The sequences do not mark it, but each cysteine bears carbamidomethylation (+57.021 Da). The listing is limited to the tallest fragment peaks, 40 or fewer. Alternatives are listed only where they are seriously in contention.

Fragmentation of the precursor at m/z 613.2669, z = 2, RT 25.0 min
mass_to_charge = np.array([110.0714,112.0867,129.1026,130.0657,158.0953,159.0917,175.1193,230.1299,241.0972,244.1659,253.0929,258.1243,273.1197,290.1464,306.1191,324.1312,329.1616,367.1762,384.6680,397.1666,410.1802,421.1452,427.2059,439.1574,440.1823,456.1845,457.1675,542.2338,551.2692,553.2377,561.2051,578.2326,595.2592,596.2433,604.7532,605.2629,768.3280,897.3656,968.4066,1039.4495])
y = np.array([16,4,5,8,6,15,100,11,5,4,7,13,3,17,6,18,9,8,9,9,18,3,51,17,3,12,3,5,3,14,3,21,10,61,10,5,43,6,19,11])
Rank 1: WAAEPEHDDR
Chance of being right: 99%
Mods: none
Elemental formula: C52H72N16O19
Calculated monoisotopic mass: 1224.5160 Da
Explained intensity: 52%
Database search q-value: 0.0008
Protein match: Cytochrome c1, heme protein, mitochondrial (cyc1, Q3B7R0)
Position in protein: 258-267
Species: Danio rerio
Matched peaks:
  110.0714 immonium H
  112.0867 immonium R-NH3
  158.0953 y1-NH3
  159.0917 immonium W
  175.1193 y1
  230.1299 a2
  253.0929 HD internal
  258.1243 b2
  273.1197 y2-NH3
  290.1464 y2
  329.1616 b3
  384.6680 y6^2
  440.1823 y7-H2O^2
  542.2338 y4
  604.7532 prec-NH3^2
  768.3280 y6
  897.3656 y7
  968.4066 y8
  1039.4495 y9

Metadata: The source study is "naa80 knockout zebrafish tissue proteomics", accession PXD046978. Organism(s): Danio rerio. The peptides result from digestion with trypsin. Fragment spectra were generated by HCD and measured on Orbitrap Exploris 480.